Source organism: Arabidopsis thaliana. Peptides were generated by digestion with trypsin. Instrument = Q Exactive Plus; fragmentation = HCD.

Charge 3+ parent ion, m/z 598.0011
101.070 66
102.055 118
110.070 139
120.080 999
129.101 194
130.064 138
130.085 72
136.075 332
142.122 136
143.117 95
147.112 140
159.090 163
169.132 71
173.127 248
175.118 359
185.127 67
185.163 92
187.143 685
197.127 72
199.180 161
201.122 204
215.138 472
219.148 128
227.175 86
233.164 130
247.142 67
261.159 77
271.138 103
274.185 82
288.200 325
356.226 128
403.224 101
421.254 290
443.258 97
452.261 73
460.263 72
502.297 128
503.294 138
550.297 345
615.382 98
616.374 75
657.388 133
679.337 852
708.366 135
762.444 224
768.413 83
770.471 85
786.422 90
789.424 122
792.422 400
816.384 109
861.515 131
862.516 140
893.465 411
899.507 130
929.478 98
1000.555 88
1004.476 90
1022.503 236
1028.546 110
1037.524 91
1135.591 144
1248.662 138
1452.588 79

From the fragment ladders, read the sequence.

Precursor: m/z 598.0011; charge: 3+; neutral mass: 1790.981 Da.

Starting from water plus a proton (19.018), the y series reads from the C-terminus:
y1 175.118: +156.100 = R
y2 274.185: +99.067 = V
y3 421.254: +147.069 = F
y4 550.297: +129.043 = E
y5 679.337: +129.040 = E
y6 792.422: +113.085 = L/I
y7 893.465: +101.043 = T
y8 1022.503: +129.038 = E
y9 1135.591: +113.088 = L/I
y10 1248.662: +113.071 = L/I
How far from the last y ion to MH+? 543.33 = a gap, left open

Reading the b ions from the N-terminus, with a proton (1.007) as the start:
b2 215.138: +214.131 = perhaps L/I + T (order unknown)
b? 657.388: +442.250 = a gap, left open
b? 770.471: +113.083 = L/I
b? 899.507: +129.036 = E
b? 1000.555: +101.048 = T

Joining the ladders at b 215.138 and y 1248.662: 329.20 = a gap, left open

Together the steps give {214.131}{329.20}LLETLEEFVR, with each open stretch written as its mass. Each L may be isoleucine.

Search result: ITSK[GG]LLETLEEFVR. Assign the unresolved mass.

IT weighs 214.132, for the gap of 214.131.
SK[GG] weighs 329.170, for the gap of 329.20.
Its calculated mass is 1790.978 Da, and the precursor gives 1790.981.

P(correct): 99%
Peak assignments: [(102.055, "imm. E"), (120.080, "imm. F"), (175.118, "y1"), (187.143, "a2"), (197.127, "b2-H2O"), (199.180, "internal LL-CO"), (215.138, "b2"), (219.148, "internal FV-CO"), (227.175, "internal LL"), (247.142, "internal FV"), (274.185, "y2"), (356.226, "internal K[GG]L"), (421.254, "y3"), (443.258, "internal SK[GG]L"), (550.297, "y4"), (657.388, "b5"), (679.337, "y5"), (770.471, "b6"), (789.424, "y12^2+"), (792.422, "y6"), (893.465, "y7"), (899.507, "b7"), (1000.555, "b8"), (1022.503, "y8"), (1135.591, "y9"), (1248.662, "y10")]